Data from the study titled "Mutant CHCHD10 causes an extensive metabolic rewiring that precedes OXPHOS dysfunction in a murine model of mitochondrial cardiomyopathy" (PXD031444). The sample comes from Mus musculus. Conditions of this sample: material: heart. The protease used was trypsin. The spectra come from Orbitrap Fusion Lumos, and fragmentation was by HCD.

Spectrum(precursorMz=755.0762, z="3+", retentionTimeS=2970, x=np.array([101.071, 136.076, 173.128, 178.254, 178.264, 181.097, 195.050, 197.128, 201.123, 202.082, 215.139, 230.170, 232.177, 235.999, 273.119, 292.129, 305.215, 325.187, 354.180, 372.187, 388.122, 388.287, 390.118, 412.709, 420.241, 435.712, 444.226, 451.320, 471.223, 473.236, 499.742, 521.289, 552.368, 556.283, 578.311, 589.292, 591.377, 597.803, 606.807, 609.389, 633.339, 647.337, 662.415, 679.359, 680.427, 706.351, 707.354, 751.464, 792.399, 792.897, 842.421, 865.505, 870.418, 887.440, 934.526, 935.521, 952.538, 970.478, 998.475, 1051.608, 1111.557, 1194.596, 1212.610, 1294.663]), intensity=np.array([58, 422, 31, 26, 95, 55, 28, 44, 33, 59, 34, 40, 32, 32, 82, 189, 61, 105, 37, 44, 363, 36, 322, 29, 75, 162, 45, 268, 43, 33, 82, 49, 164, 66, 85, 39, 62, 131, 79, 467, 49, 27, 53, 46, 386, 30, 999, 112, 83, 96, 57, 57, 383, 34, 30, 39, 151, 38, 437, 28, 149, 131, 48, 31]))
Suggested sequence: [TMTpro]-DTGEYQLTVSNAAGTK[TMTpro]
Confidence: very strong
Precursor error: +3.5 ppm | Share of listed intensity explained: 71% | Bond coverage: 15 of 15 | Protein match: Titin (Ttn, A2ASS6) | Protein positions: 19366-19381 | Order not fixed by the main ion series: none
Peak annotations:
101.071 Q immonium
136.076 Y immonium
173.128 internal TV-CO
197.128 internal LT-H2O
201.123 internal TV
202.082 internal SN
215.139 internal LT
273.119 internal SNA
292.129 internal YQ
305.215 cleaved tag
372.187 internal VSNA
420.241 b1
451.320 y1
521.289 b2
552.368 y2
578.311 b3
591.377 y3-H2O
609.389 y3
662.415 y4-H2O
679.359 a4
680.427 y4
707.354 b4
751.464 y5
842.421 a5
865.505 y6
870.418 b5
934.526 y7-H2O
935.521 y7-NH3
952.538 y7
970.478 a6
998.475 b6
1051.608 y8
1111.557 b7
1194.596 b8-H2O
1212.610 b8